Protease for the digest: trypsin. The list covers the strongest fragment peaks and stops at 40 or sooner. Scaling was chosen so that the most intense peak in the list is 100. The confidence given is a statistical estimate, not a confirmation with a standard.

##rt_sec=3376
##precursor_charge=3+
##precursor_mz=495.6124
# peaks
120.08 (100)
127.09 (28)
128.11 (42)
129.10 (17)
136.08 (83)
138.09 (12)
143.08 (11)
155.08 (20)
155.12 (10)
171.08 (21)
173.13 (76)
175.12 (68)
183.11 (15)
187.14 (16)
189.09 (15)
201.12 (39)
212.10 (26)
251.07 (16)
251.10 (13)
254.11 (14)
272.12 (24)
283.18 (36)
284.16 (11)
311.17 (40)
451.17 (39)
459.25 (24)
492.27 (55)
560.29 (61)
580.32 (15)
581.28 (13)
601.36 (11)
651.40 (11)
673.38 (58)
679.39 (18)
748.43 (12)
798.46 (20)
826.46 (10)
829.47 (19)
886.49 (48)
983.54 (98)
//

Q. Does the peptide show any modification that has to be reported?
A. No, none to report.

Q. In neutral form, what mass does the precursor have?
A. Evaluating 3 × (m/z − 1.00728) gives 1483.815 Da.

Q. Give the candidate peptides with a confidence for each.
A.
1. VTSTLPGGVITFHR (prob. 99%)

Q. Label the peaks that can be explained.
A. 175.12 [y1]; 459.25 [y3]; 560.29 [y4]; 673.38 [y5]; 829.47 [y7]; 886.49 [y8]; 983.54 [y9]; 492.27 [y9++]; 201.12 [b2]; 183.11 [b2-H2O]; 173.13 [a2]; 127.09 [int. PG-CO]; 155.08 [int. PG]; 171.08 [int. TS-H2O]; 189.09 [int. TS]; 212.10 [int. PGG]; 311.17 [int. PGGV]; 120.08 [F immonium]

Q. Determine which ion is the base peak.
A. m/z 120.08 is F immonium: the immonium ion of phenylalanine.

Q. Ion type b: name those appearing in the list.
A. b2.

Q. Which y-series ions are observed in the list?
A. y1, y3, y4, y5, y7, y8 and y9.